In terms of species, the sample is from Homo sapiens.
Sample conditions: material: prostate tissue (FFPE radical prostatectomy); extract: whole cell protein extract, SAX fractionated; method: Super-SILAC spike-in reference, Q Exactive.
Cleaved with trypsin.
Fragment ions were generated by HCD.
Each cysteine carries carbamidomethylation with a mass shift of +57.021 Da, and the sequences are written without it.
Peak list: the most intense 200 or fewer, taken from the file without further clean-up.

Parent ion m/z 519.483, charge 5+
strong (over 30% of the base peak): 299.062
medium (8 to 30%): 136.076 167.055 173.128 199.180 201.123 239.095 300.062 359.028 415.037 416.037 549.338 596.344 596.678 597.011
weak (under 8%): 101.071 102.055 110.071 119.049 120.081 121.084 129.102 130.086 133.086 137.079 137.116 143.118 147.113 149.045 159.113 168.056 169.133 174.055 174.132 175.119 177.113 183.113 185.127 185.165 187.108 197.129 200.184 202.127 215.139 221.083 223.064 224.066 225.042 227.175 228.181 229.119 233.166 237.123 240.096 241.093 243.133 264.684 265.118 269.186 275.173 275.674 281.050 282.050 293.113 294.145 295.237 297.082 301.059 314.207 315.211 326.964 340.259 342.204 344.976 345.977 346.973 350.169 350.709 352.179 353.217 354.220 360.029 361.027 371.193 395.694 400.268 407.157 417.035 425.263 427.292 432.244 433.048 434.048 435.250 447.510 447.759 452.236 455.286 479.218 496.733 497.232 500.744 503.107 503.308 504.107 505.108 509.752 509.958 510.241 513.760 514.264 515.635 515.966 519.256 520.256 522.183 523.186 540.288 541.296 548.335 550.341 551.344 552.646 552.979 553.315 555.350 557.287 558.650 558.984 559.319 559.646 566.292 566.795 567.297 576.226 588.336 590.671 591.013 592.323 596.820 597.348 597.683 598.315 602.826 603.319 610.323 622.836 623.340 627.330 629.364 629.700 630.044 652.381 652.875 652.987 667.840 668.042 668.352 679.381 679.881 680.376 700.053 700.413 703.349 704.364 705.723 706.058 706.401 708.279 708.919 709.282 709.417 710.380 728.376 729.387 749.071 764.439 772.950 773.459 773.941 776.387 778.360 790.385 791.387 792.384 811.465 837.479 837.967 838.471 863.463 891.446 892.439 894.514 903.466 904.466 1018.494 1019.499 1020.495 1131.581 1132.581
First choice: SVYENDVLEQLKQALYGDKKPR
How sure: 0.90
Modifications: none; Calculated mass: 2592.3548 Da; Bonds covered: 15 of 21; Observed mass: 2592.379 Da; Residues whose order the peaks leave open: S1-V2, N5-D6, Q13-L15, G17-D18, K20-P21
Interpreted peaks: [(596.34, "y15^3"), (596.68, "y15^3 13C"), (136.08, "Y immonium"), (597.01, "y15^3 13C2"), (159.11, "a2"), (558.65, "y14^3"), (558.98, "y14^3 13C"), (597.35, "y15^3 13C3"), (708.28, "b6"), (187.11, "b2"), (264.68, "y4^2"), (559.32, "y14^3 13C2"), (629.36, "y16^3"), (629.70, "y16^3 13C"), (706.06, "y18^3 13C"), (102.06, "E immonium"), (515.64, "y13^3"), (709.28, "b6 13C"), (588.34, "y10^2"), (652.38, "y11^2"), (772.95, "y13^2"), (708.92, "y12^2"), (700.41, "y6"), (515.97, "y13^3 13C"), (175.12, "y1"), (863.46, "y7"), (705.72, "y18^3"), (432.24, "y7^2"), (101.07, "Q immonium"), (350.17, "b3"), (479.22, "b4"), (137.08, "Y immonium 13C"), (709.42, "y12^2 13C"), (576.23, "b5-17"), (400.27, "y3"), (435.25, "y11^3"), (350.71, "y6^2"), (837.48, "y14^2"), (764.44, "y13-17^2")]